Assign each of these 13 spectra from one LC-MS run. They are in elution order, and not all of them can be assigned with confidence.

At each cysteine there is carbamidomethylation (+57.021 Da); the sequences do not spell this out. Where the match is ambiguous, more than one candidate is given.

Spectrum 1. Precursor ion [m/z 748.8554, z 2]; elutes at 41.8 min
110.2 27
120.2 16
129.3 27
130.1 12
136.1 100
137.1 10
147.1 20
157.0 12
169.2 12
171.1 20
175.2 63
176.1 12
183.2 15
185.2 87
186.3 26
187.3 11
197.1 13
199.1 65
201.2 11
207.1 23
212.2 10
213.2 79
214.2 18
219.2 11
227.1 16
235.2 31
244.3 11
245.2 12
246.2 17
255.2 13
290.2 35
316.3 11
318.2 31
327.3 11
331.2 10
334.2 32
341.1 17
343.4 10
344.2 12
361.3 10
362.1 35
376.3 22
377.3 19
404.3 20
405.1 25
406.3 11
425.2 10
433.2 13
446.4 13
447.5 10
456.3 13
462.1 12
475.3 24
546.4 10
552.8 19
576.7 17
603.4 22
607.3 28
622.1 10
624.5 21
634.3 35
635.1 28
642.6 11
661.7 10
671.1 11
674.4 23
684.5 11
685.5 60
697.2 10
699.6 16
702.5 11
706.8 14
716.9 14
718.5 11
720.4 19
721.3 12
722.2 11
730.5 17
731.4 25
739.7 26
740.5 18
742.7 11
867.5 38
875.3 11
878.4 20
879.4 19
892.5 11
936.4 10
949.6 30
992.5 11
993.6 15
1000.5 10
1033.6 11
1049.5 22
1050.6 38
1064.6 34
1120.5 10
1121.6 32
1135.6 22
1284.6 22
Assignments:
175.2	y1
290.2	y2
405.1	y3
607.3	y5
720.4	y6
878.4	y8
992.5	y9
1049.5	y10
1120.5	y11
213.2	b2
376.3	b3
185.2	a2
136.1	imm(Y)
Rank 1: IVYAGNGTLSDDDR at M+1
Probability correct: 95%
Modified residues: none
Monoisotopic mass: 1494.6951 Da
Residues whose order the peaks leave open: I1-V2, G7-T8, S10-D11

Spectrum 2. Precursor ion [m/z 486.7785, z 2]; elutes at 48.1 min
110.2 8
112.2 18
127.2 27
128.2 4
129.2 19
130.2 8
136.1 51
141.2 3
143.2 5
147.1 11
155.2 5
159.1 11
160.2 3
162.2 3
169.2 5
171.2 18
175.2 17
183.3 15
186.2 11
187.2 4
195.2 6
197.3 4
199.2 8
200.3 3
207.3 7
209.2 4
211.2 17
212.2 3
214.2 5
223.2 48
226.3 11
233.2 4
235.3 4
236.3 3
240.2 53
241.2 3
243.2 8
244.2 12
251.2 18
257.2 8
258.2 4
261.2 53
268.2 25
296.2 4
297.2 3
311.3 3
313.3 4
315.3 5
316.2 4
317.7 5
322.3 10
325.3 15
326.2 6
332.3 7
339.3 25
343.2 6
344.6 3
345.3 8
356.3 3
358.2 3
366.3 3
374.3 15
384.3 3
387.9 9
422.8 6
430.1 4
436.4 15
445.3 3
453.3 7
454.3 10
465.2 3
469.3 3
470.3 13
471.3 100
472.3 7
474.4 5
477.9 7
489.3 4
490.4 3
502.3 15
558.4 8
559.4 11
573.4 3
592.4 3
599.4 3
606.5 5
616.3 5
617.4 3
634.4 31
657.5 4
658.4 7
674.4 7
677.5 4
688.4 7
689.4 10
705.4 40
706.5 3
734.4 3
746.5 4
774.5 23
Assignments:
147.1	y1
261.2	y2
374.3	y3
471.3	y4
634.4	y5
705.4	y6
155.2	b1
268.2	b2
339.3	b3
502.3	b4
599.4	b5
129.2	y1-H2O
243.2	y2-H2O
356.3	y3-H2O
454.3	y4-NH3
688.4	y6-NH3
251.2	b2-NH3
322.3	b3-NH3
127.2	a1
240.2	a2
311.3	a3
136.1	imm(Y)
472.3	y4 13C
706.5	y6 13C
Rank 1: (+26.02)-QLAYPINK
Probability correct: 90%
Modified residues: an acetaldehyde adduct on the N-terminus
Monoisotopic mass: 971.5440 Da
Residues whose order the peaks leave open: none

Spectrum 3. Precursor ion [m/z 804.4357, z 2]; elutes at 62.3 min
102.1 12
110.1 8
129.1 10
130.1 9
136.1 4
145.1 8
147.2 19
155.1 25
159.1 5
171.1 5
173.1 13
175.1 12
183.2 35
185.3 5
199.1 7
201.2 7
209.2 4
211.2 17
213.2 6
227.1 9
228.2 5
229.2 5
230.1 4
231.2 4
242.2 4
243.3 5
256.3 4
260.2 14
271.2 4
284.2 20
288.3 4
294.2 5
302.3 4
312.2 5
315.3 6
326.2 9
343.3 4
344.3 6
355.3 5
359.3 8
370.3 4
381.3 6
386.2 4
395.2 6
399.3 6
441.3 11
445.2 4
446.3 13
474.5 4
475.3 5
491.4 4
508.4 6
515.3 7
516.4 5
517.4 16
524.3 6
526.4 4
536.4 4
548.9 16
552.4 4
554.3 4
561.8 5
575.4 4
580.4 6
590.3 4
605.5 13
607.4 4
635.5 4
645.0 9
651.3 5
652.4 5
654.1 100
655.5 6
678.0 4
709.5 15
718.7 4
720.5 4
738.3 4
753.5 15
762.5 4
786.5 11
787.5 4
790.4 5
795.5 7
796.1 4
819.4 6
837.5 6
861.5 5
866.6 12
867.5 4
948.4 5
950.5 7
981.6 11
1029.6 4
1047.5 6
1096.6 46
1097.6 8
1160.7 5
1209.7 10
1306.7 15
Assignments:
147.2	y1
260.2	y2
359.3	y3
446.3	y4
517.4	y5
753.5	y7
866.6	y8
981.6	y9
1096.6	y10
548.9	y10²⁺
1209.7	y11
605.5	y11²⁺
1306.7	y12
654.1	y12²⁺
173.1	b2
302.3	b3
399.3	b4
129.1	y1-H2O
242.2	y2-H2O
243.3	y2-NH3
645.0	y12-H2O²⁺
709.5	y13-H2O²⁺
155.1	b2-H2O
284.2	b3-H2O
381.3	b4-H2O
837.5	b8-H2O
145.1	a2
795.5	parent-H2O²⁺
110.1	imm(H)
867.5	y8 13C
1097.6	y10 13C
Rank 1: ATEPLN(+0.98)DIVHASVLK
Probability correct: 99%
Modified residues: deamidation on N6
Monoisotopic mass: 1606.8566 Da
Residues whose order the peaks leave open: A1-T2, V9-H10

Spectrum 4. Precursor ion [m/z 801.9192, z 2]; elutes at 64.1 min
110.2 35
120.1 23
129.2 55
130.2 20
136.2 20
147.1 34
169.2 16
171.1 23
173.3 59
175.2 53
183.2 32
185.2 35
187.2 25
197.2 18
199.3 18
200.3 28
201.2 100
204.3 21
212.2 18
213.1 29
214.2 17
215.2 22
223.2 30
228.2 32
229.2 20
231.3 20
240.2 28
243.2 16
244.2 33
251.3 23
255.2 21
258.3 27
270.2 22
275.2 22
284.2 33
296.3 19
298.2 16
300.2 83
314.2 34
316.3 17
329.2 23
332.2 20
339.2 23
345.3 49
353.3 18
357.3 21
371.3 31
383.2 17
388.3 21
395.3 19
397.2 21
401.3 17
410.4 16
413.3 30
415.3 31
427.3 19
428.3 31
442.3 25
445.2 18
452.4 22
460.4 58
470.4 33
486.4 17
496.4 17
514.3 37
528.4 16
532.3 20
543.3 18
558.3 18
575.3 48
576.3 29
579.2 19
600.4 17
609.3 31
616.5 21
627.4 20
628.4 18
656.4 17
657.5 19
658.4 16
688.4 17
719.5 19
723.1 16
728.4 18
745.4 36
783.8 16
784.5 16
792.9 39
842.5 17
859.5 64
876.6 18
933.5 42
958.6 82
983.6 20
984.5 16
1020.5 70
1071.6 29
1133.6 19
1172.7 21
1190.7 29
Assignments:
175.2	y1
345.3	y3
460.4	y4
575.3	y5
688.4	y6
745.4	y7
859.5	y8
958.6	y9
1071.6	y10
1172.7	y11
201.2	b2
532.3	b5
442.3	y4-H2O
558.3	y5-NH3
728.4	y7-NH3
842.5	y8-NH3
183.2	b2-H2O
284.2	b3-H2O
413.3	b4-H2O
514.3	b5-H2O
627.4	b6-H2O
173.3	a2
792.9	parent-H2O²⁺
Rank 1: VTTETIVNGIN(+0.98)DGLR
Probability correct: 99%
Modified residues: deamidation on N11
Monoisotopic mass: 1601.8261 Da
Residues whose order the peaks leave open: V1-T2, T3-E4, G13-L14

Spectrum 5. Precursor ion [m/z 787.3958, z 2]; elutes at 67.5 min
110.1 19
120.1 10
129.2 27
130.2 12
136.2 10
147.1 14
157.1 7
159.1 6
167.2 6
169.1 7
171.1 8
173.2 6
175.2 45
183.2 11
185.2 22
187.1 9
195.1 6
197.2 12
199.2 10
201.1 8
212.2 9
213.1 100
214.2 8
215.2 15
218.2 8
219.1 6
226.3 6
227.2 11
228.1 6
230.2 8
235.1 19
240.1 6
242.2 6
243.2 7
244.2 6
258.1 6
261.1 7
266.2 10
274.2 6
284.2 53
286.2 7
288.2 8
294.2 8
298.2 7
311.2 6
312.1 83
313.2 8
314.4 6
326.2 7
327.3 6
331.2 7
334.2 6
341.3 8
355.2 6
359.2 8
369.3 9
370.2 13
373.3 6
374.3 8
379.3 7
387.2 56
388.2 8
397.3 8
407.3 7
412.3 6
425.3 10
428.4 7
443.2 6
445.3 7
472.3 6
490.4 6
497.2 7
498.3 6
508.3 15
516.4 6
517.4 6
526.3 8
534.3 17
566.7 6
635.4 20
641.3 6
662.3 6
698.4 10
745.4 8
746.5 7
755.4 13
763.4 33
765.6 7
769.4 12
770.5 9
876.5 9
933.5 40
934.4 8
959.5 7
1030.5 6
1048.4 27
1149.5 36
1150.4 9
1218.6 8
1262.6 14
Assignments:
175.2	y1
387.2	y3
534.3	y4
635.4	y5
763.4	y6
876.5	y7
933.5	y8
1048.4	y9
1149.5	y10
1262.6	y11
213.1	b2
312.1	b3
425.3	b4
526.3	b5
641.3	b6
698.4	b7
157.1	y1-H2O
370.2	y3-NH3
745.4	y6-H2O
1030.5	y9-H2O
195.1	b2-H2O
294.2	b3-H2O
407.3	b4-H2O
508.3	b5-H2O
185.2	a2
284.2	a3
397.3	a4
120.1	imm(F)
388.2	y3 13C
934.4	y8 13C
1150.4	y10 13C
Rank 1: (+26.02)-EGVLTDGIQTFPDR
Probability correct: 80%
Could also be: none of these [20%]

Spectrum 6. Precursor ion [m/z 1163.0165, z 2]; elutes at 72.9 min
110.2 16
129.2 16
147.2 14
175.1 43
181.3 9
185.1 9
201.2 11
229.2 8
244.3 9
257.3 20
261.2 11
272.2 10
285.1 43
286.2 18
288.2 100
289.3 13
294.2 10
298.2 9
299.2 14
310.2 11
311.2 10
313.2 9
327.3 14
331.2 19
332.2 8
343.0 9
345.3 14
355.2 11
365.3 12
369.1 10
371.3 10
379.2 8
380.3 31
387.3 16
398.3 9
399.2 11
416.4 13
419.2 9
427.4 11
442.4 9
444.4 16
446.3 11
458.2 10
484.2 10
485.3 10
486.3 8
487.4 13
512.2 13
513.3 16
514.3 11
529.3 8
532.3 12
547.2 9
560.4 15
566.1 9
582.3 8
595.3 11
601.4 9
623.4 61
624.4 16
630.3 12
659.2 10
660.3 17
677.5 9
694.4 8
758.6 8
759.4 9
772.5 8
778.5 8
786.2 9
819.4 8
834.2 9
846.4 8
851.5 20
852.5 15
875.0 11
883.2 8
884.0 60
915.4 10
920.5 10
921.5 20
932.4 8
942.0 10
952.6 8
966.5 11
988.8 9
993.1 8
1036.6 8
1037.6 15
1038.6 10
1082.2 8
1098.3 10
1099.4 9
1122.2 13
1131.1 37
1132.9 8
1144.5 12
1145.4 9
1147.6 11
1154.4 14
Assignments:
175.1	y1
288.2	y2
623.4	y5
851.5	y7
966.5	y8
1037.6	y9
285.1	b2
398.3	b3
512.2	b4
659.2	b5
380.3	b3-H2O
624.4	y5 13C
1038.6	y9 13C
Rank 1: HFLNM(+15.99)VCTHMADLDYGDLR at M+1
Probability correct: 90%
Could also be: HFLNMVCTHM(+15.99)ADLDYGDLR at M+1 [10%]
Same sequence; the site is what is uncertain.
Modified residues: oxidation on M5
Monoisotopic mass: 2323.0184 Da
Residues whose order the peaks leave open: H1-F2, V6-M10, L13-D14, Y15-D17

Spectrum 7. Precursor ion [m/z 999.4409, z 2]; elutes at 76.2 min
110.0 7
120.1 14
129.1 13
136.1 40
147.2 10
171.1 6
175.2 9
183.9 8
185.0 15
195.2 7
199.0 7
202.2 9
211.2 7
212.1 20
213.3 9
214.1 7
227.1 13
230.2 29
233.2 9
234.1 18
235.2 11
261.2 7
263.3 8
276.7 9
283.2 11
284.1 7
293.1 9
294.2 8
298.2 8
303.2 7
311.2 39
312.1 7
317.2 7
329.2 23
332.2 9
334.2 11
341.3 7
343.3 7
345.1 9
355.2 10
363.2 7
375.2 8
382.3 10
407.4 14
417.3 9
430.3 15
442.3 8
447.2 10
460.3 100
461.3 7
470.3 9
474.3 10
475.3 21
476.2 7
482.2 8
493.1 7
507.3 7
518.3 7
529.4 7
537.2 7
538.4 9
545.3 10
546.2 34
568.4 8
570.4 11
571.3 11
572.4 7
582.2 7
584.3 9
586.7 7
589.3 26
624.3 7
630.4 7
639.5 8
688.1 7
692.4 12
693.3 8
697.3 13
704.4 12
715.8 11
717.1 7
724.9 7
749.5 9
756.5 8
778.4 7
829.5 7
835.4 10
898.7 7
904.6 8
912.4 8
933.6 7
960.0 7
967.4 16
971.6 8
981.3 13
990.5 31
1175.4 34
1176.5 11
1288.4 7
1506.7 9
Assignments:
147.2	y1
234.1	y2
363.2	y3
460.3	y4
589.3	y5
704.4	y6
835.4	y7
1175.4	y11
1506.7	y14
230.2	b2
329.2	b3
129.1	y1-H2O
442.3	y4-H2O
571.3	y5-H2O
212.1	b2-H2O
311.2	b3-H2O
474.3	b4-H2O
475.3	b4-NH3
545.3	b5-H2O
546.2	b5-NH3
692.4	b6-H2O
202.2	a2
990.5	parent-H2O²⁺
120.1	imm(F)
136.1	imm(Y)
461.3	y4 13C
476.2	b4-NH3 13C
1176.5	y11 13C
Rank 1: QTVYAFLGD(-18.01)GEMDEPESK
Probability correct: 65%
Could also be: QTVYAFLGDGE(-18.01)MDEPESK [20%]; none of these [15%]
Same sequence; the site is what is uncertain.

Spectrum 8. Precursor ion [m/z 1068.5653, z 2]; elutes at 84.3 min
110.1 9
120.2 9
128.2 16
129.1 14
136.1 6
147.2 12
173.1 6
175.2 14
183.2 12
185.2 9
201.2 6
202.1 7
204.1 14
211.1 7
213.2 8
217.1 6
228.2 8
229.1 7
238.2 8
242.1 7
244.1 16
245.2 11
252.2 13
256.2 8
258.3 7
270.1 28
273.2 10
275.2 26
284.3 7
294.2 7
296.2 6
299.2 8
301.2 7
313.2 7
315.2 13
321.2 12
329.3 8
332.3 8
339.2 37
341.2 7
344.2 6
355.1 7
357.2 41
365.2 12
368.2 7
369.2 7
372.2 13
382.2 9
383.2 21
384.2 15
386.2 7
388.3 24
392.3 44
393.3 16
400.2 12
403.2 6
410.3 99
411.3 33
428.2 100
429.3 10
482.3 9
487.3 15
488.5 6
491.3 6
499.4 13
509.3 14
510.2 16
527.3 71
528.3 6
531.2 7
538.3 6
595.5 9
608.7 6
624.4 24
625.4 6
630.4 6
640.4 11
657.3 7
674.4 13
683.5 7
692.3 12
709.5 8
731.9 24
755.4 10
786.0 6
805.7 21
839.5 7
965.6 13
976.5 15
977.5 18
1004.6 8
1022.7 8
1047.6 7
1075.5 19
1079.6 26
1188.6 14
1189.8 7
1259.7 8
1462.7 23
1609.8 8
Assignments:
147.2	y1
204.1	y2
275.2	y3
388.3	y4
487.3	y5
624.4	y6
755.4	y7
965.6	y9
1022.7	y10
1079.6	y11
683.5	y14²⁺
1462.7	y15
731.9	y15²⁺
1609.8	y16
805.7	y16²⁺
270.1	b2
357.2	b3
428.2	b4
527.3	b5
674.4	b6
1004.6	y10-H2O
252.2	b2-H2O
339.2	b3-H2O
410.3	b4-H2O
509.3	b5-H2O
510.2	b5-NH3
657.3	b6-NH3
128.2	a1
242.1	a2
329.3	a3
400.2	a4
110.1	imm(H)
120.2	imm(F)
411.3	b4-H2O 13C
429.3	b4 13C
488.5	y5 13C
528.3	b5 13C
625.4	y6 13C
Rank 1: (+42.01)-LNSAVFPSAQGGPLMHVIAGK
Probability correct: 90%
Modified residues: acetylation on the N-terminus
Monoisotopic mass: 2135.1197 Da
Residues whose order the peaks leave open: L1-N2, S8-Q10, P13-L14

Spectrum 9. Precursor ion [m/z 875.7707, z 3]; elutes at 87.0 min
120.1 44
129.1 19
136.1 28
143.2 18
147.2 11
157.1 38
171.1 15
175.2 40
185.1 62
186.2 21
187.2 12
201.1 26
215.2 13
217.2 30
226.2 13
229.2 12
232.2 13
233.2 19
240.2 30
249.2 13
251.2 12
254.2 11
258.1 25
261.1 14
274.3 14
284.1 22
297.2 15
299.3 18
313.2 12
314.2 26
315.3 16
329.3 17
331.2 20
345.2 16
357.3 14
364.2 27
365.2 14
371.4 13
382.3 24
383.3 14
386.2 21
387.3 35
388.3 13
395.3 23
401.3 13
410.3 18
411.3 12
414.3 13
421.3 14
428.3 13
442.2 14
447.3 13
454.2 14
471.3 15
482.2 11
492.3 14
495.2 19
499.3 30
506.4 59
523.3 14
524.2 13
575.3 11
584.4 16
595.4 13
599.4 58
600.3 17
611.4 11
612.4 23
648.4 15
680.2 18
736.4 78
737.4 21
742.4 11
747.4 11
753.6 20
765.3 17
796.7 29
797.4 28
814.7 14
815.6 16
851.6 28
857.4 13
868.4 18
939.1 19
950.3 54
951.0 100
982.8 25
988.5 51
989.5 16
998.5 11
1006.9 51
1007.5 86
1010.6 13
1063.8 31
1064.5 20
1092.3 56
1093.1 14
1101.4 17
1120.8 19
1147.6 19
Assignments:
175.2	y1
274.3	y2
387.3	y3
599.4	y5
736.4	y6
851.6	y7
988.5	y8
950.3	y16²⁺
1006.9	y17²⁺
1063.8	y18²⁺
1092.3	y19²⁺
185.1	b2
314.2	b3
442.2	b4
499.3	b5
612.4	b6
482.2	b5-NH3
595.4	b6-NH3
414.3	a4
471.3	a5
157.1	a2 or y1-H2O
753.6	y13²⁺ or b14-H2O²⁺
120.1	imm(F)
388.3	y3 13C
600.3	y5 13C
737.4	y6 13C
989.5	y8 13C
Rank 1: LAEQGIIFCSFGEAIHDHPDLVR at M+1
Probability correct: 99%
Modified residues: only the fixed ones
Monoisotopic mass: 2623.2853 Da
Residues whose order the peaks leave open: L1-A2, F8-I15, P19-D20

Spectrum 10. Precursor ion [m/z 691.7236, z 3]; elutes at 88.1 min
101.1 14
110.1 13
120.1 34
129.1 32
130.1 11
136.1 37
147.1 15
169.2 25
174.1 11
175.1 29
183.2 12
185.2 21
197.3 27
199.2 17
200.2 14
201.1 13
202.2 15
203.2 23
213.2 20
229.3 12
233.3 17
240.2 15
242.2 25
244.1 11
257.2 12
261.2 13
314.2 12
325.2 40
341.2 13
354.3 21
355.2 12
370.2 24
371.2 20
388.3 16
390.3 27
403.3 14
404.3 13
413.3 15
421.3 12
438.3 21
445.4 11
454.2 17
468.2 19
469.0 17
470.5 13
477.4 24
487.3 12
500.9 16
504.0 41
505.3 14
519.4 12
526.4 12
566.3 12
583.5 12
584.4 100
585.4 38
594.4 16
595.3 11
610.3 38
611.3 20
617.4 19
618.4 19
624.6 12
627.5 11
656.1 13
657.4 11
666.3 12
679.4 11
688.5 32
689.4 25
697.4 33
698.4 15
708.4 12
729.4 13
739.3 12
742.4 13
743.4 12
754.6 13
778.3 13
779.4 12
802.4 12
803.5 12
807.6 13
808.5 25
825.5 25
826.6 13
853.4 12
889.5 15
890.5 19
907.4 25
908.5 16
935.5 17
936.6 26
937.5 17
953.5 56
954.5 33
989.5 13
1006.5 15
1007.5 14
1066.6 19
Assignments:
147.1	y1
388.3	y3
487.3	y4
584.4	y5
697.4	y6
825.5	y7
953.5	y8
1066.6	y9
583.5	y10²⁺
261.2	b2
708.4	b6
907.4	b8
1006.5	b9
504.0	b9²⁺
624.6	b11²⁺
688.5	b12²⁺
129.1	y1-H2O
370.2	y3-H2O
935.5	y8-H2O
936.6	y8-NH3
566.3	y5-H2O or a5
679.4	y6-H2O or b12-H2O²⁺
120.1	imm(F)
585.4	y5 13C
698.4	y6 13C
826.6	y7 13C
908.5	b8 13C
937.5	y8-NH3 13C
954.5	y8 13C
Rank 1: LFSM(+15.99)VNAQVLQQLPVQIK at M+1
Probability correct: 90%
Could also be: LFSMVNSQVLQQLPVQIK at M+1 [5%]
More than one sequence is compatible with the scan.
Modified residues: oxidation on M4
Monoisotopic mass: 2071.1500 Da
Residues whose order the peaks leave open: L1-F2, S3-N6, A7-Q8, Q16-I17

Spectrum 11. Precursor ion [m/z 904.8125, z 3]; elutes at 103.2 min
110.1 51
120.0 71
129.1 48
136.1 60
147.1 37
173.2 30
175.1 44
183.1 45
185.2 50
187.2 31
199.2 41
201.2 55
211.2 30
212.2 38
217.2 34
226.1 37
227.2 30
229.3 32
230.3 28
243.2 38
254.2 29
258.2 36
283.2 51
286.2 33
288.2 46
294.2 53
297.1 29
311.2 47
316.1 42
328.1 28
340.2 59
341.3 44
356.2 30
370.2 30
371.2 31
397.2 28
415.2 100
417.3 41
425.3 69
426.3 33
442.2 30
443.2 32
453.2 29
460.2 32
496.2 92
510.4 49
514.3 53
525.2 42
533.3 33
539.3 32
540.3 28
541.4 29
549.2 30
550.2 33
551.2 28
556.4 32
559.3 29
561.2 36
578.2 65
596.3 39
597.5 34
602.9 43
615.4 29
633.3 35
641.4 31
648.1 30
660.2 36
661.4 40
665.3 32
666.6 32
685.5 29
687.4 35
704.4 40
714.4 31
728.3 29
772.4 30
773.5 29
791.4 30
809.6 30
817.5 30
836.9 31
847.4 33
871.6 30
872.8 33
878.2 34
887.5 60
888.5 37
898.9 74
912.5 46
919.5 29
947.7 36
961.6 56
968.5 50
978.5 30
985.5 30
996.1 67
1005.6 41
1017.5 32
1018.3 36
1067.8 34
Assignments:
147.1	y1
685.5	y6
772.4	y7
847.4	y16²⁺
1017.5	y19²⁺
226.1	b2
453.2	b8²⁺
356.2	b3-NH3
442.2	b4-H2O or y4-H2O
460.2	y4 or b4
791.4	b7 or y15²⁺
110.1	imm(H)
120.0	imm(F)
Rank 1: QPFSAFINILAHPATAM(+15.99)ISPQALEK at M+1
Probability correct: 99%
Modified residues: oxidation on M17
Monoisotopic mass: 2710.4153 Da
Residues whose order the peaks leave open: Q1-P2, F3-F6, I7-N8, L10-I18, P20-E24

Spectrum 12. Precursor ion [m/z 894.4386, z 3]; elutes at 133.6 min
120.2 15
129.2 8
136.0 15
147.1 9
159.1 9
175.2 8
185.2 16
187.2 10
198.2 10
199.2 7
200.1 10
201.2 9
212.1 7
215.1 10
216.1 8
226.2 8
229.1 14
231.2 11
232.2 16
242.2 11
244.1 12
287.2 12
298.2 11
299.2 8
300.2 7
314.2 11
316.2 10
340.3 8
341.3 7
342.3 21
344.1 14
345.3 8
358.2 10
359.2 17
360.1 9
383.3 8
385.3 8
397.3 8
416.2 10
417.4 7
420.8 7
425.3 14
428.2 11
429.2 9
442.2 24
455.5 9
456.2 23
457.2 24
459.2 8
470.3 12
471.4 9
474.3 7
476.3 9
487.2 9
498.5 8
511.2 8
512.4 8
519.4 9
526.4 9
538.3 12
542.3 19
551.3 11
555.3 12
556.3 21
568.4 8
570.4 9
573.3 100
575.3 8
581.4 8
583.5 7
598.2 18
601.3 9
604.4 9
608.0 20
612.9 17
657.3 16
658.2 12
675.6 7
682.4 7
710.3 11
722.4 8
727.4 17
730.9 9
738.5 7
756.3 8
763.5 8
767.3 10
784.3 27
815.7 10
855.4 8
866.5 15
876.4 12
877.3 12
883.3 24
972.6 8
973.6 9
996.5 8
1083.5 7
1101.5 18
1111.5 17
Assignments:
232.2	y2
476.3	y4
573.3	y5
242.2	b3
470.3	b5
598.2	b6
784.3	b8
883.3	b9
996.5	b10
1111.5	b11
612.9	b12²⁺
876.4	b17²⁺
215.1	y2-NH3
459.2	y4-NH3
555.3	y5-H2O
710.3	b7-NH3
767.3	b8-NH3
756.3	a8
1083.5	a11
442.2	a5 or b9²⁺
556.3	y5-NH3 or b11²⁺
727.4	b7 or b14²⁺
120.2	imm(F)
Rank 1: (+26.02)-AGSNNQEGVLDIIDSVLNNEPPFNV
Probability correct: 35%
Could also be: none of these [65%]

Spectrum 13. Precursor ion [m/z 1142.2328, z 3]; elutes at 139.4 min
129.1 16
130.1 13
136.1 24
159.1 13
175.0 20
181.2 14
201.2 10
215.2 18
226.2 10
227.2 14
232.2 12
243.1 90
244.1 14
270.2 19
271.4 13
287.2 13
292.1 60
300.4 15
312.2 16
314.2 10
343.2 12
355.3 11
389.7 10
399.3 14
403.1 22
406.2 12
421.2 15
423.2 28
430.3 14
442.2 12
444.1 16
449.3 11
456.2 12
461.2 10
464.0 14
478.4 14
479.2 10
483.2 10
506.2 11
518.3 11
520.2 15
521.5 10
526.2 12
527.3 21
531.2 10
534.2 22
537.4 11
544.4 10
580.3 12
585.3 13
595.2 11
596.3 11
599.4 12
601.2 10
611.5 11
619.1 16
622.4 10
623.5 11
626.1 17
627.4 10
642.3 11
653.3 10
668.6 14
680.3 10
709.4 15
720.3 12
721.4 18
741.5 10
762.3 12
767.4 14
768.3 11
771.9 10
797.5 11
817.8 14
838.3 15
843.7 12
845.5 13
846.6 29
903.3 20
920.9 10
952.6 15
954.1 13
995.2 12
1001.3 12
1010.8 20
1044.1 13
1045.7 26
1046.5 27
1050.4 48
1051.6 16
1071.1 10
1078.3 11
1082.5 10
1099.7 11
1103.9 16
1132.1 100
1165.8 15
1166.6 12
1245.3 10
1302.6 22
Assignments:
175.0	y1
680.3	y6
767.4	y7
1050.4	y10
1165.8	y11
817.8	y15²⁺
846.6	y16²⁺
1010.8	y19²⁺
1132.1	y22²⁺
1302.6	y25²⁺
243.1	b2
406.2	b3
534.2	b4
720.3	b5
506.2	y4-H2O or a4
136.1	imm(Y)
159.1	imm(W)
1051.6	y10 13C
1166.6	y11 13C
Rank 1: LEYQWTNNIGDANTIGTRPDN(+0.98)GLLSVGVSYR
Probability correct: 90%
Modified residues: deamidation on N21
Monoisotopic mass: 3423.6695 Da
Residues whose order the peaks leave open: L1-E2, N7-I9, G10-A12, N13-I15, T17-D20, G22-L24, V26-Y30

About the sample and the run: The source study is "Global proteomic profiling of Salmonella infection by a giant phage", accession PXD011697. The sample: organism: Salmonella enterica serovar Typhimurium; material: cells; medium: M9CA medium with glucose. The protease here was trypsin. For these measurements the instrument was Orbitrap Fusion Lumos. Low-resolution MS/MS; allow 0.5 m/z on fragment masses.